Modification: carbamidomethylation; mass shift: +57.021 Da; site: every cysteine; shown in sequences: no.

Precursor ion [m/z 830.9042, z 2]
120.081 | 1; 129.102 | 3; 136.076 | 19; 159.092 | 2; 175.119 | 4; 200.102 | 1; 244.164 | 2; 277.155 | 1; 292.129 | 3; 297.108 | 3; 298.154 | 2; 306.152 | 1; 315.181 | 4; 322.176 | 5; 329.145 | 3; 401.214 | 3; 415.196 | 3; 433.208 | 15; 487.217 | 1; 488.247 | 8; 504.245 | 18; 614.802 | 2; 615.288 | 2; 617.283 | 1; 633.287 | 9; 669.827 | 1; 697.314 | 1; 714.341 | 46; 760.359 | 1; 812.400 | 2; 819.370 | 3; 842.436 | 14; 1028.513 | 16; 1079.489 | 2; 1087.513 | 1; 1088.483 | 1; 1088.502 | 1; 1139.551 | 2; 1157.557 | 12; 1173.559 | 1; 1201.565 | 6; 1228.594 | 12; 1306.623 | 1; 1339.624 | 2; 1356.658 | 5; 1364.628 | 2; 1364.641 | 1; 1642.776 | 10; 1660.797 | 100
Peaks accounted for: y1 +R at 175.119, y3 +PE at 401.214, y4 +S at 488.247, y5 +E at 617.283, y6 +P at 714.341, y7 +K at 842.436, y8 +W at 1028.513, y9 +E at 1157.557, y10 +A at 1228.594, y10^2 at 614.802, y11 +Q at 1356.658, y12^2 +Y at 760.359, b3 +(+27.99)-LYQ at 433.208, b4 +A at 504.245, b5 +E at 633.287, b6 +W at 819.370, b9 +KPE at 1173.559, y6-NH3 at 697.314, y9-H2O at 1139.551, y11-H2O^2 at 669.827, b3-H2O at 415.196, b4-NH3 at 487.217, b11-H2O at 1339.624, a2 at 277.155, precursor at 1660.797, int(QA) at 200.102, int(YQ) at 292.129, int(WK) at 315.181, int(QAE) at 329.145, imm Y at 136.076, imm W at 159.092
Putative peptide: (+27.99)-LYQAEWKPESPER
Assignment confidence: 90%
Modifications: formylation on the N-terminus | Calculated monoisotopic mass: 1659.7893 Da | Share of listed intensity explained: 87% | Cleavages seen: 11 of 12 | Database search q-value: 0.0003 | Measured neutral mass: 1659.794 Da | Order taken from the database: P11-E12

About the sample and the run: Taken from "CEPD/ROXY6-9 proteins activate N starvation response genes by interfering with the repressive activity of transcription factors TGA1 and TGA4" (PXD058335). The sample was taken from Arabidopsis thaliana. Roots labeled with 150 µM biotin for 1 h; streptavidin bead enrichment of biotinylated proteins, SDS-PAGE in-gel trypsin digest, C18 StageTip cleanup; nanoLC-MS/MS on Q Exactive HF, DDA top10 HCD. Recorded for this sample: strain: Col-0; material: root; treatment: biotin 150 µM, 1 h; extract: streptavidin pull-down of biotinylated proteins. For digestion, trypsin was used. Measured on Q Exactive HF. Peaks come from MaxQuant's processed lists, in which most multiply charged fragments are given as 1+.